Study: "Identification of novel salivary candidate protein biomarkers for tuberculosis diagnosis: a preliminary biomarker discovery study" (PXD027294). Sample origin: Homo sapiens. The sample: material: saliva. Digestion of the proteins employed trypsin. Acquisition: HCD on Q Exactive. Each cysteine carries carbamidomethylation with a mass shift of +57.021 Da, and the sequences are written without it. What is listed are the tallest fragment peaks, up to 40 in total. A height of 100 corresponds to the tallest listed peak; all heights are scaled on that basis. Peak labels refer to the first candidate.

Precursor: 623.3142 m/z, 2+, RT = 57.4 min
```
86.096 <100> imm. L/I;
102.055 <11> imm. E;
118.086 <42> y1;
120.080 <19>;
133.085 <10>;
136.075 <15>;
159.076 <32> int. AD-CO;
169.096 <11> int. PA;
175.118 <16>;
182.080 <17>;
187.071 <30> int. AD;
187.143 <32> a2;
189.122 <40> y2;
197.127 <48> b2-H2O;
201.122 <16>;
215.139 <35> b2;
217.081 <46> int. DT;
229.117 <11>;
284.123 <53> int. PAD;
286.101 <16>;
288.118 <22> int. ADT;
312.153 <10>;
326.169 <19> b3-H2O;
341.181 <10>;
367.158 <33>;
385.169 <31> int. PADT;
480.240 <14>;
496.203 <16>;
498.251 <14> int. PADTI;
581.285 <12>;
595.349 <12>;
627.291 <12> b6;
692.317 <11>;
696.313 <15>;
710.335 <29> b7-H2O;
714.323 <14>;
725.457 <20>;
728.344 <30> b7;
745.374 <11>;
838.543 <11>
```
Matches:
1) LTEPADTITDAV (highly likely, 90%)
Calculated mass: 1244.6136 Da | Share of listed intensity explained: 67% | Bonds covered: 5 of 11 | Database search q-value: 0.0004 | From protein: Kallikrein-1 (KLK1, P06870) | Protein positions: 126-137 | Species: Homo sapiens | Measured neutral mass: 1244.614 Da | Termini: one end was not made by the enzyme | Stretches of unproven order: L1-T2, E3-D6, I8-D10